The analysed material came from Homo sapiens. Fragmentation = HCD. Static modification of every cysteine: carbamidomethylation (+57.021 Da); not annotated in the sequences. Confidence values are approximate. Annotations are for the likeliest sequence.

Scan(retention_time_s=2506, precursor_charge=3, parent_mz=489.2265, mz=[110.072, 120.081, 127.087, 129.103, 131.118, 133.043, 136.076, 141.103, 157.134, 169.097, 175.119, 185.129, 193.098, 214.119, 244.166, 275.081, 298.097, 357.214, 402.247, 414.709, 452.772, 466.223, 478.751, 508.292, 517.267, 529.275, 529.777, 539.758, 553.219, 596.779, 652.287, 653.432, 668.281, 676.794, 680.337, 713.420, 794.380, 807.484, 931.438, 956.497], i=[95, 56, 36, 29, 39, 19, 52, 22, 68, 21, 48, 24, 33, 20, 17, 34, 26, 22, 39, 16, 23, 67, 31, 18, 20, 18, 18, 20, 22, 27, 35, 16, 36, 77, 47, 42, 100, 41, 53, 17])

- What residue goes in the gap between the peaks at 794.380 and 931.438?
  The gap comes to 137.058. The residue that fits is histidine (H), residue mass 137.059.

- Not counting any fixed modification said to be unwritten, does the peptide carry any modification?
  No modification to report.

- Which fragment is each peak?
  y1 +R at 175.12, y3 +NL at 402.25, y5 +YD at 680.34, y6 +N at 794.38, y7 +H at 931.44, y7++ at 466.22, y8++ +F at 539.76, y9++ +N at 596.78, y10++ +C at 676.79, y10-NH3++ at 668.28, CN internal at 275.08, imm(H) at 110.07, imm(F) at 120.08, imm(C(cam)) at 133.04, imm(Y) at 136.08

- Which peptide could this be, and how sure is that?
  1. LCNFHNYDNLR (prob. 99%)